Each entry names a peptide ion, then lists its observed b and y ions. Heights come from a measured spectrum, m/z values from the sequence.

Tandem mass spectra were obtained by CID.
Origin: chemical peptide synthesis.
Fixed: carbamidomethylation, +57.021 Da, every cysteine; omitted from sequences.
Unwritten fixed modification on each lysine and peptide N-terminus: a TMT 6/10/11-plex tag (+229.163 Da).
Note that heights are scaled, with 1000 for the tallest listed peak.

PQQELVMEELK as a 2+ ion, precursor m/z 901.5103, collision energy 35
> Peak: 376.276 / 510 y1
> Peak: 455.282 / 270 b2
> Peak: 489.360 / 580 y2
> Peak: 583.340 / 300 b3
> Peak: 610.344 / 10 y8++
> Peak: 618.402 / 490 y3
> Peak: 712.383 / 1000 b4
> Peak: 747.445 / 390 y4
> Peak: 825.467 / 960 b5
> Peak: 878.485 / 950 y5
> Peak: 924.535 / 950 b6
> Peak: 977.554 / 560 y6
> Peak: 1055.576 / 440 b7
> Peak: 1090.638 / 630 y7
> Peak: 1184.618 / 570 b8
> Peak: 1219.681 / 340 y8
> Peak: 1313.661 / 690 b9
> Peak: 1347.739 / 190 y9
> Peak: 1426.745 / 400 b10
> Peak: 1475.798 / 60 y10

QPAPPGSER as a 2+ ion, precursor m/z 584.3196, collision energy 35
> Peak: 175.119 / 40 y1
> Peak: 321.664 / 10 y6++
> Peak: 357.182 / 20 y7++
> Peak: 358.229 / 460 b1
> Peak: 448.215 / 10 y4
> Peak: 455.282 / 20 b2
> Peak: 526.319 / 230 b3
> Peak: 545.268 / 30 y5
> Peak: 623.371 / 10 b4
> Peak: 642.321 / 120 y6
> Peak: 713.358 / 20 y7
> Peak: 777.446 / 20 b6
> Peak: 810.410 / 1000 y8
> Peak: 864.478 / 20 b7
> Peak: 993.520 / 90 b8

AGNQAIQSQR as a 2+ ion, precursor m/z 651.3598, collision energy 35
> Peak: 301.207 / 230 b1
> Peak: 303.178 / 80 y2
> Peak: 358.229 / 60 b2
> Peak: 390.210 / 250 y3
> Peak: 472.272 / 330 b3
> Peak: 501.260 / 140 y9++
> Peak: 518.268 / 320 y4
> Peak: 600.330 / 510 b4
> Peak: 631.352 / 270 y5
> Peak: 671.367 / 940 b5
> Peak: 702.389 / 240 y6
> Peak: 784.451 / 1000 b6
> Peak: 830.448 / 180 y7
> Peak: 912.510 / 1000 b7
> Peak: 944.491 / 150 y8
> Peak: 999.542 / 220 b8
> Peak: 1001.512 / 630 y9
> Peak: 1127.601 / 520 b9

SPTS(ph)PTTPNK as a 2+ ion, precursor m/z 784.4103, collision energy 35
> Peak: 317.202 / 150 b1
> Peak: 376.276 / 60 y1
> Peak: 414.255 / 20 b2
> Peak: 490.319 / 20 y2
> Peak: 515.303 / 30 b3
> Peak: 577.786 / 20 y8++
> Peak: 587.371 / 560 y3
> Peak: 626.313 / 30 y9++
> Peak: 682.301 / 30 b4
> Peak: 688.419 / 110 y4
> Peak: 886.520 / 1000 y6
> Peak: 1053.518 / 10 y7
> Peak: 1154.566 / 40 y8
> Peak: 1192.545 / 10 b9
> Peak: 1251.618 / 60 y9

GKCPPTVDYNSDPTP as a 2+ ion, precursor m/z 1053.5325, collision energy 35
> Peak: 599.855 / 20 b7++
> Peak: 657.368 / 100 b8++
> Peak: 738.900 / 30 b9++
> Peak: 793.336 / 20 y7
> Peak: 795.921 / 50 b10++
> Peak: 804.480 / 30 b3
> Peak: 839.437 / 30 b11++
> Peak: 896.951 / 1000 b12++
> Peak: 901.533 / 10 b4
> Peak: 945.477 / 10 b13++
> Peak: 996.001 / 310 b14++
> Peak: 1099.633 / 10 b6
> Peak: 1198.702 / 30 b7
> Peak: 1302.585 / 30 y12
> Peak: 1313.729 / 50 b8
> Peak: 1792.894 / 40 b12